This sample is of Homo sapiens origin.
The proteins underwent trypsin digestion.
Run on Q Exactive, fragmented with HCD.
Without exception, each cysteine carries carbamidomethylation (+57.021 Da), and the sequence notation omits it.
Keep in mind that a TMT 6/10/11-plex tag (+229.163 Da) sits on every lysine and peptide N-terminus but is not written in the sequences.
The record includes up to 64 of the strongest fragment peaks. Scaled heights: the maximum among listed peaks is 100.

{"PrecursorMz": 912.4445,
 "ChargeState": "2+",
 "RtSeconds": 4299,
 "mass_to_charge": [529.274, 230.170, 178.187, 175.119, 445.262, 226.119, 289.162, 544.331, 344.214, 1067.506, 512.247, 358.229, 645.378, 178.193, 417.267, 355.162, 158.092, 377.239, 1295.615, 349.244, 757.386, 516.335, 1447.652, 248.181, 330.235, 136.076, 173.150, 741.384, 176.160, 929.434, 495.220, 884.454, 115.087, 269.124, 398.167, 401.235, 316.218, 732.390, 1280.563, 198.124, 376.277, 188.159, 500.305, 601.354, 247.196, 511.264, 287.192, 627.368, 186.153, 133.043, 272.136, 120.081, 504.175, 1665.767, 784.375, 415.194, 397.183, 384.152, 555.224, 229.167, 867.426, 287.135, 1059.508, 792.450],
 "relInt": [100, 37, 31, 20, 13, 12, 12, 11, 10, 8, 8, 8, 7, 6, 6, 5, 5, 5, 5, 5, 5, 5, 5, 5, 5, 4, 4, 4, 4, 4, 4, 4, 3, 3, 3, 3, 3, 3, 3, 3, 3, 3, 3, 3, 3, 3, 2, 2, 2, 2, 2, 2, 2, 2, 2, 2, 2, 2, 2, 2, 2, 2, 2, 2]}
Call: NTVTFCDLDPQER
Confidence: 99%
PTMs: only the fixed ones
Calculated monoisotopic mass: 1822.8723 Da
Mass error: +1.2 ppm
Bonds covered: 8 of 12
Taxon: Homo sapiens
Labelled peaks:
* 175.119 = y1
* 529.274 = y4
* 757.386 = y6
* 1280.563 = y10
* 344.214 = b1
* 445.262 = b2
* 544.331 = b3
* 645.378 = b4
* 792.450 = b5
* 1067.506 = b7
* 1295.615 = b9
* 158.092 = y1-NH3
* 287.135 = y2-NH3
* 415.194 = y3-NH3
* 511.264 = y4-H2O
* 512.247 = y4-NH3
* 627.368 = b4-H2O
* 316.218 = a1
* 417.267 = a2
* 516.335 = a3
* 198.124 = int PQ-CO
* 226.119 = int PQ
* 355.162 = int PQE
* 504.175 = int CDLD
* 120.081 = F immonium
* 133.043 = C(cam) immonium
* 230.170 = whole tag